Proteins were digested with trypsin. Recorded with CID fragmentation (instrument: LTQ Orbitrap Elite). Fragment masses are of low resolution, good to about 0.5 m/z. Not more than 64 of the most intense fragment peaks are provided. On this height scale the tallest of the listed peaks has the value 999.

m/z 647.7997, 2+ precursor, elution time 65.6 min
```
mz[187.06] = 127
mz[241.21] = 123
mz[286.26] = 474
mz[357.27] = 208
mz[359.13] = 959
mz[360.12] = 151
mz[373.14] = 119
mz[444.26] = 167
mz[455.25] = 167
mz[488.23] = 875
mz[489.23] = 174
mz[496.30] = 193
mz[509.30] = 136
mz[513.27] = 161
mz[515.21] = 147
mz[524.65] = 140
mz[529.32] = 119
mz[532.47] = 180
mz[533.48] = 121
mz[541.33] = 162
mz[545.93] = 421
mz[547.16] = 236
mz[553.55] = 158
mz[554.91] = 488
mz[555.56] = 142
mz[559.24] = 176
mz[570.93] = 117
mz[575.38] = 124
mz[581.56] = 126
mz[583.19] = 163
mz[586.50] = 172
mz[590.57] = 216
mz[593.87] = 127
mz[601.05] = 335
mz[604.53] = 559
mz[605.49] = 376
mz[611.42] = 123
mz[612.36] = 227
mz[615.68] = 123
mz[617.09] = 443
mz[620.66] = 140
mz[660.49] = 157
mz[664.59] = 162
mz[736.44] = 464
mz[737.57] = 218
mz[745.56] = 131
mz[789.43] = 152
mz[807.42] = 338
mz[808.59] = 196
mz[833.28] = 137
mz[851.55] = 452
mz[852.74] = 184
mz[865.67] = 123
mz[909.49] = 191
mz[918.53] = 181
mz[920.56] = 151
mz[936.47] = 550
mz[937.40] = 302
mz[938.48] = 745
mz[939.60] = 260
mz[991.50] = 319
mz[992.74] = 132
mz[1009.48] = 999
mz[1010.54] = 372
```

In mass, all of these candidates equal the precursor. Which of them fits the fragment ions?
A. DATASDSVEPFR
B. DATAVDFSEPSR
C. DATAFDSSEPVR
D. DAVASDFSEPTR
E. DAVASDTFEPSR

E

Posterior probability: 0.99
Ion assignments: b2 = 187.06, b3 = 286.26, b4 = 357.27, y3 = 359.13, y3 isotope = 360.12, b5 = 444.26, y4 = 488.23, y4 isotope = 489.23, b6-H2O = 541.33, y10²⁺ = 554.91, b6 = 559.24, y11²⁺ = 590.57, b7 = 660.49, y6 = 736.44, y6 isotope = 737.57, b8-H2O = 789.43, b8 = 807.42, b8 isotope = 808.59, y7 = 851.55, y7 isotope = 852.74, b9-H2O = 918.53, b9 = 936.47, b9 isotope = 937.40, y8 = 938.48, y8 isotope = 939.60, y9 = 1009.48, y9 isotope = 1010.54